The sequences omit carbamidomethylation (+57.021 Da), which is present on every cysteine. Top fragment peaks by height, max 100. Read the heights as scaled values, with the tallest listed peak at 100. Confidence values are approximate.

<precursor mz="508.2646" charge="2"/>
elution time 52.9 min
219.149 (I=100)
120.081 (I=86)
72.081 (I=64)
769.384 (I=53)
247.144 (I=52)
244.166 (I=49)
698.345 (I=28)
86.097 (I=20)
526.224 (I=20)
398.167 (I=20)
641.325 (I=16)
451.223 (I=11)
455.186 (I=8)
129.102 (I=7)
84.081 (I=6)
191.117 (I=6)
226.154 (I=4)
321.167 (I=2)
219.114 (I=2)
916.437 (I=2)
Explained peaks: 219.149 a2, 120.081 imm F, 72.081 imm V, 769.384 y8, 247.144 b2, 244.166 y2, 698.345 y7, 398.167 internal PAND, 641.325 y6, 129.102 y1-H2O, 84.081 imm K-NH3, 191.117 internal FA-CO, 226.154 y2-H2O, 321.167 y6(2+), 219.114 internal FA
Top hit: VFAGPANDPK 99%
Modifications: none | Calculated monoisotopic mass: 1014.5134 Da | Mass error: +1.2 ppm | Share of listed intensity explained: 89% | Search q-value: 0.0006 | Taxon: Pseudomonas putida | Neutral mass: 1014.515 Da | Residues whose order the peaks leave open: V1-F2, P5-D8, P9-K10

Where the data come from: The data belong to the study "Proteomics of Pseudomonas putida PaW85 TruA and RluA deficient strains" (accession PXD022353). Sample organism: Pseudomonas putida KT2440. The sample: strain: PaW85 (KT2440 isogenic); material: whole cells; genotype: rluA deletion; medium: M9 glucose + casamino acids; time: mid-log phase. The proteins were cleaved with trypsin. The instrument used was LTQ Orbitrap XL.